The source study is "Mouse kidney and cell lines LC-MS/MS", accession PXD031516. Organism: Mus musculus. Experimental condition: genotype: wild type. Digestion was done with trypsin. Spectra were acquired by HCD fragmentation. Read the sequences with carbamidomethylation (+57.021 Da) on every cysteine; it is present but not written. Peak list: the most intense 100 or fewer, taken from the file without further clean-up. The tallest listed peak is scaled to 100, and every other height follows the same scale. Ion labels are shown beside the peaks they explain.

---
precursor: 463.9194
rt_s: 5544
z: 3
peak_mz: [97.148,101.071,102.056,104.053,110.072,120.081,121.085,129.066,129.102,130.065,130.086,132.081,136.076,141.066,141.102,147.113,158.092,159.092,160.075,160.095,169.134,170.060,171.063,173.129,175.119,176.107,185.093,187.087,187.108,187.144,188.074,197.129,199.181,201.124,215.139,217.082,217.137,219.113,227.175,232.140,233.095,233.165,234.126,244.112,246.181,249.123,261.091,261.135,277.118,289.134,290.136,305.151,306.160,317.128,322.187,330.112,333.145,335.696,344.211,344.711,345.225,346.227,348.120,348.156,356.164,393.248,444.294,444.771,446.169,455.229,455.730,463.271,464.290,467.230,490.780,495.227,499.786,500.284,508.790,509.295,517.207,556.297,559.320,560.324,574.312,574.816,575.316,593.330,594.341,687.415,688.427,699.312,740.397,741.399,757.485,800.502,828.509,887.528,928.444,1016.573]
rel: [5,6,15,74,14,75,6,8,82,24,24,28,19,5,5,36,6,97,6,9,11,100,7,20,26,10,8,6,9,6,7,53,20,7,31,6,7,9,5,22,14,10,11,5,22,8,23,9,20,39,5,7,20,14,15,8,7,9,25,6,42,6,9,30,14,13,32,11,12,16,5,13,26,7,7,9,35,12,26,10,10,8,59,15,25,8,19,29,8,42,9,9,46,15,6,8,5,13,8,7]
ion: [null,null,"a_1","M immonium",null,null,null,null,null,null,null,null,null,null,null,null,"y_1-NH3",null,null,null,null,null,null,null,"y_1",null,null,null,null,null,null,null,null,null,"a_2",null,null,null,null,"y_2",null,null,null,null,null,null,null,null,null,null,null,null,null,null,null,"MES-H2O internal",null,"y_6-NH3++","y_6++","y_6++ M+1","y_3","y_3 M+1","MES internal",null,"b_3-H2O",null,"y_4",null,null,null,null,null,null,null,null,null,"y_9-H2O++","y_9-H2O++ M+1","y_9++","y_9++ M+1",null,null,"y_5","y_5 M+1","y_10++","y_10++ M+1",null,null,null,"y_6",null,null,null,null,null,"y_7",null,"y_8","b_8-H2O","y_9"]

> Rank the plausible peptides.
ELMESIKDVIGR
Chance of being right: 99%
Probably co-isolated: WFEAFVK [z=2] - y_1 147.113, y_2 246.181, y_3 393.248, y_4 464.290, y_5 593.330, y_6 740.397